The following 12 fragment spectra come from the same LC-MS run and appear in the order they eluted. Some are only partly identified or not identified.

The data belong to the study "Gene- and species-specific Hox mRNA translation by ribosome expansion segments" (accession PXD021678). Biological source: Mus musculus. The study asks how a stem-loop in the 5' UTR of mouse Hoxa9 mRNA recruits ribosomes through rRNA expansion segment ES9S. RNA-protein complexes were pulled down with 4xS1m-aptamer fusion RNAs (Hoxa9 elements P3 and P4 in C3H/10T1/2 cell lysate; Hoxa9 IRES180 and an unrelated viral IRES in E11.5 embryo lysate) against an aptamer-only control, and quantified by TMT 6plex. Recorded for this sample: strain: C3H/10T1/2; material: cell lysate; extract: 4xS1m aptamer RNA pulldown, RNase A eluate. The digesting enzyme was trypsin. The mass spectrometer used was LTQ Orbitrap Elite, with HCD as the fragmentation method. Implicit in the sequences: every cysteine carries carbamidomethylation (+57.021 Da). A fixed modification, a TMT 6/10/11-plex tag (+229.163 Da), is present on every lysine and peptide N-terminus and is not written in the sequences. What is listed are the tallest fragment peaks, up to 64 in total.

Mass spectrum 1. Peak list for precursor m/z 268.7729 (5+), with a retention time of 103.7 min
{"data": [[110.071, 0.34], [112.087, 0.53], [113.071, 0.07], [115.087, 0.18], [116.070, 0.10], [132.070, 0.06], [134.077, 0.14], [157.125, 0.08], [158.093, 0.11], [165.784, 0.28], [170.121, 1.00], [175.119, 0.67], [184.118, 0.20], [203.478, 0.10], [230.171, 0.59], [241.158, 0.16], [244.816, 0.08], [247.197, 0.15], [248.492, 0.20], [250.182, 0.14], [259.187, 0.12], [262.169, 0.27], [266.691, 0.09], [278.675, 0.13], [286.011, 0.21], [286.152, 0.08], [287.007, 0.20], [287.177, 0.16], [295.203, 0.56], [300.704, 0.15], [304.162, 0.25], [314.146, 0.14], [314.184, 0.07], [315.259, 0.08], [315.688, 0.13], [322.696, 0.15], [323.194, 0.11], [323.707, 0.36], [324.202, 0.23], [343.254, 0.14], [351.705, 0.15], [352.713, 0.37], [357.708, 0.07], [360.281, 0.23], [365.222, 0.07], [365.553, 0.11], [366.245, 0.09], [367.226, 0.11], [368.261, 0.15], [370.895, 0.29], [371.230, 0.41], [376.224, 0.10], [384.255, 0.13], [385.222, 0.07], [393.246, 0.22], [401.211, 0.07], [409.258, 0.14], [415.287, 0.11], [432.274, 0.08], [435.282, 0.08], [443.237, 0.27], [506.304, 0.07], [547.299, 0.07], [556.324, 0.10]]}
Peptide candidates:
#1 HRIDGKR - 0.90
Share of listed intensity explained: 34%; Measured neutral mass: 1338.828 Da
Peak assignments: immonium H at 110.071 | immonium R-NH3 at 112.087 | y1-NH3 at 158.093 | y1 at 175.119 | b1²⁺ at 184.118 | cleaved tag at 230.171 | b2²⁺ at 262.169 | y2²⁺ at 266.691 | y3²⁺ at 295.203 | y4²⁺ at 352.713 | b1 at 367.226 | b4²⁺ at 376.224 | internal RID at 385.222 | y5²⁺ at 409.258 | b2-NH3 at 506.304

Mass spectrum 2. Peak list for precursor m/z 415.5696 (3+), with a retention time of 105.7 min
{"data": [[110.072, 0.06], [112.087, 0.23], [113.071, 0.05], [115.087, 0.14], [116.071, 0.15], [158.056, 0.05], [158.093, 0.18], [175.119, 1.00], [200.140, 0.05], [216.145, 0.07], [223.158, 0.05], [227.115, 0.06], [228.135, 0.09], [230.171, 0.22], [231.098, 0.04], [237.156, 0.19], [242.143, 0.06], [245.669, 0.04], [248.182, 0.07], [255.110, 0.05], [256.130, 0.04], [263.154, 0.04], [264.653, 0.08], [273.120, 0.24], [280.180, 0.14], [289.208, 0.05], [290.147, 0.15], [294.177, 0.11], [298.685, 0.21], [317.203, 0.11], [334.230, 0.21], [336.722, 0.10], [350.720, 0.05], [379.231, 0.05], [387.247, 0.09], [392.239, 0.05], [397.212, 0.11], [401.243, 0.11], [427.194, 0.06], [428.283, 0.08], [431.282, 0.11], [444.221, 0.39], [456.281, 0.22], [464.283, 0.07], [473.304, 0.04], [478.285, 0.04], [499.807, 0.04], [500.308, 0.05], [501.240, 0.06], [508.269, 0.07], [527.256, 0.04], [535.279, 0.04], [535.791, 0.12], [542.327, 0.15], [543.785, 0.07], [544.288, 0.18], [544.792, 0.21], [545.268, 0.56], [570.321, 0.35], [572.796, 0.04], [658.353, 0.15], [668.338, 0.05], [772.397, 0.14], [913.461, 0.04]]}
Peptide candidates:
#1 SRNLSGEPR - 0.55
Measured neutral mass: 1243.687 Da
Peak assignments: immonium R-NH3 at 112.087 | y1-NH3 at 158.093 | y1 at 175.119 | internal NL-CO at 200.140 | internal NL at 228.135 | cleaved tag at 230.171 | b2²⁺ at 237.156 | a1 at 289.208 | b3²⁺ at 294.177 | b1 at 317.203 | b4²⁺ at 350.720 | b2-NH3 at 456.281 | b2 at 473.304 | y5-H2O at 527.256 | b8²⁺ at 535.791 | y5 at 545.268 | b3-NH3 at 570.321 | y6 at 658.353 | y7 at 772.397

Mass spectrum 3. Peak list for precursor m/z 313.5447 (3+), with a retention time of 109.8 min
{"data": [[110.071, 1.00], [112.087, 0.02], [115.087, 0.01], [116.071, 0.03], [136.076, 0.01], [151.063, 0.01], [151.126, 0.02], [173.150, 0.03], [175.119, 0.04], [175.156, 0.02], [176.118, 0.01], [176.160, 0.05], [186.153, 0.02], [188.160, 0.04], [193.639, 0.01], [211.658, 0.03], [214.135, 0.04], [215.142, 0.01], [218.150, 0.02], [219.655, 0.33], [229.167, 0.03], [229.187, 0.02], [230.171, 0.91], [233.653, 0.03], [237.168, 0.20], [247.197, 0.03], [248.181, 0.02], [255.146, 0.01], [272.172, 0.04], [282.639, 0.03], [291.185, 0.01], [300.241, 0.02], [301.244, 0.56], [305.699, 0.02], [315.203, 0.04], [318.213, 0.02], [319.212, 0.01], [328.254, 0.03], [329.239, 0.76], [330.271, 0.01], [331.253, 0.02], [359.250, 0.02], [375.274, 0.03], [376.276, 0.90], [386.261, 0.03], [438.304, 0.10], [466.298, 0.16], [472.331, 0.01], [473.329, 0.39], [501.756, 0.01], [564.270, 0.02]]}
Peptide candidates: unassigned
Measured neutral mass: 937.612 Da

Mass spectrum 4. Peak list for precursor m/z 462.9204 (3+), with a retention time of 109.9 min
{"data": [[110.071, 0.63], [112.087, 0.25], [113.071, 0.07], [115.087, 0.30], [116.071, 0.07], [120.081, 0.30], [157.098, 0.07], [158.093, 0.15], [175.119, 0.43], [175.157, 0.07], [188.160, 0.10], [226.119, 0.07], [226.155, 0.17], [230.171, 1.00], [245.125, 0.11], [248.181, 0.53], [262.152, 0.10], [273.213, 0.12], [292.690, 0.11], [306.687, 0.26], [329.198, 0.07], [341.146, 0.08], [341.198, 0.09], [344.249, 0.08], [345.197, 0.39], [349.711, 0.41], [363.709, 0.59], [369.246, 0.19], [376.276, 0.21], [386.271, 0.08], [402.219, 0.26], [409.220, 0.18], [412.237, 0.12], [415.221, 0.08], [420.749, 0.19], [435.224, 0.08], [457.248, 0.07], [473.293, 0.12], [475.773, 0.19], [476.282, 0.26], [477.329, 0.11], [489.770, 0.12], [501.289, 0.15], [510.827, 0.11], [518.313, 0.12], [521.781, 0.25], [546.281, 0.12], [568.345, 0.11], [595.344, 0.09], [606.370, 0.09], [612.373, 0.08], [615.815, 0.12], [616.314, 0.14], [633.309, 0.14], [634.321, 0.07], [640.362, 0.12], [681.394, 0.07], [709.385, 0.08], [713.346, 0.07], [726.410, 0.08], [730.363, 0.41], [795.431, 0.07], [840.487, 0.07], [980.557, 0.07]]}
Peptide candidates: not identified
Measured neutral mass: 1385.739 Da

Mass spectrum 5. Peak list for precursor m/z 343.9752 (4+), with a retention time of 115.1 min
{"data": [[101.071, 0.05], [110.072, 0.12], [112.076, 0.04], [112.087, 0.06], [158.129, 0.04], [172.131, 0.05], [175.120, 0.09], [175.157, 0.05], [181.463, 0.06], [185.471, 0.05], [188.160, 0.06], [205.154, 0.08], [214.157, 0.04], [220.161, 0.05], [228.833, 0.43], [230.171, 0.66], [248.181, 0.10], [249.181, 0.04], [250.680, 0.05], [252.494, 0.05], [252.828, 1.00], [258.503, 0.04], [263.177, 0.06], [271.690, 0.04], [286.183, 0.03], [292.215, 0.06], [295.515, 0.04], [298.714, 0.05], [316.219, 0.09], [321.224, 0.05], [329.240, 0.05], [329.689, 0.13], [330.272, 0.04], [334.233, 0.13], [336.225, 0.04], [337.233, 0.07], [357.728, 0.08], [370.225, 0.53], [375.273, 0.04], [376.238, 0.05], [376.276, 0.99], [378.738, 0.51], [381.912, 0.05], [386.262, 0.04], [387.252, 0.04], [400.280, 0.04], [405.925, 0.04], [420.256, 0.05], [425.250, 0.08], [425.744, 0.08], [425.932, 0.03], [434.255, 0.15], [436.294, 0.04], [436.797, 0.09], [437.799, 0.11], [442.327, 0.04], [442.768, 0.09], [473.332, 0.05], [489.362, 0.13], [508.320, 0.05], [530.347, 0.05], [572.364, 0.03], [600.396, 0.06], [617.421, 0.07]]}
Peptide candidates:
#1 RRVDQLK - 0.60
Measured neutral mass: 1371.872 Da
Peak assignments: immonium Q at 101.071 | immonium R-NH3 at 112.087 | b2³⁺ at 181.463 | cleaved tag at 230.171 | b4³⁺ at 252.828 | b2-NH3²⁺ at 263.177 | b2²⁺ at 271.690 | b5³⁺ at 295.515 | b3²⁺ at 321.224 | b4-NH3²⁺ at 370.225 | y1 at 376.276 | b4²⁺ at 378.738 | b5-NH3²⁺ at 434.255 | b5²⁺ at 442.768 | y2 at 489.362 | y3-NH3 at 600.396 | y3 at 617.421

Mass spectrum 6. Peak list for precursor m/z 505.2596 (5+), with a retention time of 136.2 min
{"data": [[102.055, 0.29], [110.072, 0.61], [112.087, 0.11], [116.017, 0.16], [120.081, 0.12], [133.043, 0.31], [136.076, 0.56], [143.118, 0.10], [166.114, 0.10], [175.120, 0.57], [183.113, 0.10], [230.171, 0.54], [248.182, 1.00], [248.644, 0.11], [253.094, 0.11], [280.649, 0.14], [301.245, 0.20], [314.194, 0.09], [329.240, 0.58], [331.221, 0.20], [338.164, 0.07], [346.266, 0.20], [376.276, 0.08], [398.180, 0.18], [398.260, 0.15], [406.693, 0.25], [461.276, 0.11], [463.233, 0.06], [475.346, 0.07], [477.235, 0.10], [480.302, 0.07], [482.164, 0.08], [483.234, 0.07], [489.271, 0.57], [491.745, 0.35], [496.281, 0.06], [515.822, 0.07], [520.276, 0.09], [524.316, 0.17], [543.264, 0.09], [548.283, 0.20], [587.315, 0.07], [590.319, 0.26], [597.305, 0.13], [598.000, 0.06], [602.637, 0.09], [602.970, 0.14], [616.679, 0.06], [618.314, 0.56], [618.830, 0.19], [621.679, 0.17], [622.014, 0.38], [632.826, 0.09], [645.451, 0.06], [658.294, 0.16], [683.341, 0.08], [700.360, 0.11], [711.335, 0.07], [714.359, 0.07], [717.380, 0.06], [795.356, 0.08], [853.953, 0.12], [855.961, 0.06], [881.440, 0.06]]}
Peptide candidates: no confident match
Measured neutral mass: 2521.262 Da

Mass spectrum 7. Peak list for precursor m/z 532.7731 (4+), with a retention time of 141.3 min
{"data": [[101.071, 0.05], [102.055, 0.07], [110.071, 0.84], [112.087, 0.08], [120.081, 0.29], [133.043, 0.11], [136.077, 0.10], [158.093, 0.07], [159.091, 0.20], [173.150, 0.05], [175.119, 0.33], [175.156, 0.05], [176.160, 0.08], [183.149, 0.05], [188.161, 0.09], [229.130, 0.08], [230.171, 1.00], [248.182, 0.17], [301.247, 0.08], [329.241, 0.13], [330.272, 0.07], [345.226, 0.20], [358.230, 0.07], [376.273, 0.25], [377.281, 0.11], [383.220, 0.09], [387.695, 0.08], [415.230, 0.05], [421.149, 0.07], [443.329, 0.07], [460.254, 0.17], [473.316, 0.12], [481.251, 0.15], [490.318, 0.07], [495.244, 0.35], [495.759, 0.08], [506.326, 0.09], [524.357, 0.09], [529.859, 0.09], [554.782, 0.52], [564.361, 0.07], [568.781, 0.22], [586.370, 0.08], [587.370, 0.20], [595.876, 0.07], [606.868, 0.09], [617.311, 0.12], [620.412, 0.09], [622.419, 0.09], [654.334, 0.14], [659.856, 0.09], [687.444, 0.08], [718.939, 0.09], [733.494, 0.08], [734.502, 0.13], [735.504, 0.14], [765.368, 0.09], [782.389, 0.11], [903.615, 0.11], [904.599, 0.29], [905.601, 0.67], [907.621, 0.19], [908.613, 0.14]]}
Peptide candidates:
#1 GAWRECFPLQGHDVAR - 0.99
Share of listed intensity explained: 46%; Measured neutral mass: 2127.063 Da
Peak assignments: immonium Q at 101.071 | immonium E at 102.055 | immonium H at 110.071 | immonium R-NH3 at 112.087 | immonium F at 120.081 | immonium C(cam) at 133.043 | y1-NH3 at 158.093 | immonium W at 159.091 | y1 at 175.119 | y2-NH3 at 229.130 | cleaved tag at 230.171 | y3 at 345.226 | b2 at 358.230 | b5²⁺ at 415.230 | y4 at 460.254 | b6²⁺ at 495.244 | b7²⁺ at 568.781 | b8²⁺ at 617.311 | y6 at 654.334 | y7-NH3 at 765.368 | y7 at 782.389

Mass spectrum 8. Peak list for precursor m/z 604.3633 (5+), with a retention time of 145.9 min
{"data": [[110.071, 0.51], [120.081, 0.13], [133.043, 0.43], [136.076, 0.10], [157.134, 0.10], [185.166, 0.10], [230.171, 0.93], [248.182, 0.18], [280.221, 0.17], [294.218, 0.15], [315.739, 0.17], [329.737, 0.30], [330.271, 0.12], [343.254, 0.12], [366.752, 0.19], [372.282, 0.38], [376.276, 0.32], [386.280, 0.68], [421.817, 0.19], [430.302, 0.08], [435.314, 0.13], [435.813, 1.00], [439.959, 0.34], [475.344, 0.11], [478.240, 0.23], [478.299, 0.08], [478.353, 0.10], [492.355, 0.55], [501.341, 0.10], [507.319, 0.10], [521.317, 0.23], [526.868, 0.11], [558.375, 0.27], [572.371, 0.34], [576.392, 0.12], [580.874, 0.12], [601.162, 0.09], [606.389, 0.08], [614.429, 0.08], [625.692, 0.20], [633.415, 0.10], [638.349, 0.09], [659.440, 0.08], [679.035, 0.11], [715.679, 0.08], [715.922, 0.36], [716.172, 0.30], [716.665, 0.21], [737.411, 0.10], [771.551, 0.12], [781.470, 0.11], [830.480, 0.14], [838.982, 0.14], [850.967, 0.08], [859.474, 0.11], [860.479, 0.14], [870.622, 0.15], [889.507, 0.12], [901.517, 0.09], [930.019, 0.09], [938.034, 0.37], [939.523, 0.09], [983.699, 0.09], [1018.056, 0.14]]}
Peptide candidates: no confident match
Measured neutral mass: 3016.780 Da

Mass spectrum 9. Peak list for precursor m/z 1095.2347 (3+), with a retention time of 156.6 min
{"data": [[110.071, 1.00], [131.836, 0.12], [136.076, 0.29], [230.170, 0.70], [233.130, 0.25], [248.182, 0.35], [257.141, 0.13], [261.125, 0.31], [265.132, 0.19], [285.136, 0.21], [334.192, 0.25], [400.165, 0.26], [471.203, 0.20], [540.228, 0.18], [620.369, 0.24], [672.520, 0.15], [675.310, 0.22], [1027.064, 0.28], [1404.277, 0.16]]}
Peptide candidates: unknown
Measured neutral mass: 3282.682 Da

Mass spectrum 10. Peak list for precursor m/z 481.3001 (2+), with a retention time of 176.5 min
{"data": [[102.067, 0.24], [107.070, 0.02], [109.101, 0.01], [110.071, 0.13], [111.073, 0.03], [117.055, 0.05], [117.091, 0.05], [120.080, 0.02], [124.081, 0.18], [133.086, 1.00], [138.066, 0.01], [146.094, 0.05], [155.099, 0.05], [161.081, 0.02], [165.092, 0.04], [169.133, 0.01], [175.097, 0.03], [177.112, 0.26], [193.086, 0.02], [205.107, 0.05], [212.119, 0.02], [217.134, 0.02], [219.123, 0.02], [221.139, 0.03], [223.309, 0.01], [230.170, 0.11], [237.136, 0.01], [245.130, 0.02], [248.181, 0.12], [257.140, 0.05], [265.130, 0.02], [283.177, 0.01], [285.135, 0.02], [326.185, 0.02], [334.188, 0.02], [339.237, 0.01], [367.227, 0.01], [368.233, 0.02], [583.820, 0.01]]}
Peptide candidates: no peptide assigned
Measured neutral mass: 960.586 Da

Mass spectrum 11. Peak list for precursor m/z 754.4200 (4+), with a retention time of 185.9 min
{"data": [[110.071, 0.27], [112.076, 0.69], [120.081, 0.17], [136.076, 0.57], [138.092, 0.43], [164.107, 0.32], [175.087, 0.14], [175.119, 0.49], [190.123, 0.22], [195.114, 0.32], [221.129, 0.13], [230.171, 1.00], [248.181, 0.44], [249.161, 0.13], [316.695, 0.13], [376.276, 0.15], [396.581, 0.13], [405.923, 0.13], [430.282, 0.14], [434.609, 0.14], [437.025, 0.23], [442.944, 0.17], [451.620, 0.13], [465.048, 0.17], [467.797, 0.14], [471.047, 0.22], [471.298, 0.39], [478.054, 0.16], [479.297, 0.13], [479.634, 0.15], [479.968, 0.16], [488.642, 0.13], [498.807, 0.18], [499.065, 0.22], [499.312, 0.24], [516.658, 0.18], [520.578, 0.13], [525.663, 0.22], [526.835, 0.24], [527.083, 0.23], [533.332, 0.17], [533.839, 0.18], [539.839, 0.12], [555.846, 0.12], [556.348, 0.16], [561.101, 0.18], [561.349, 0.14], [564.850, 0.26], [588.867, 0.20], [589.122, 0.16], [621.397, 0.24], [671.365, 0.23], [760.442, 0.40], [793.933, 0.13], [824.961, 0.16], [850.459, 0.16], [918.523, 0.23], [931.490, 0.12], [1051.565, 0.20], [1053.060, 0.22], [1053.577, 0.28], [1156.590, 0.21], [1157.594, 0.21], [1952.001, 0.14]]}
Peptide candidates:
#1 RTGLGLISTIYDEPLPQDQGETLLR - 0.45
Measured neutral mass: 3013.651 Da
Peak assignments: immonium Y at 136.076 | y1 at 175.119 | cleaved tag at 230.171 | b9-H2O²⁺ at 555.846 | b9-NH3²⁺ at 556.348 | b9²⁺ at 564.850 | b10²⁺ at 621.397 | y6-NH3 at 671.365 | b12²⁺ at 760.442 | b13²⁺ at 824.961 | y8 at 931.490 | y10 at 1156.590 | y10+i at 1157.594

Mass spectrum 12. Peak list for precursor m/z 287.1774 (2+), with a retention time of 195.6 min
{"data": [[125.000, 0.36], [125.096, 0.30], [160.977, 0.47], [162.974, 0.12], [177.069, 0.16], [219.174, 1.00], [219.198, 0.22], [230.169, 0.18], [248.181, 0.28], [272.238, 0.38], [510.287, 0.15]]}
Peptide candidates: none found
Measured neutral mass: 572.340 Da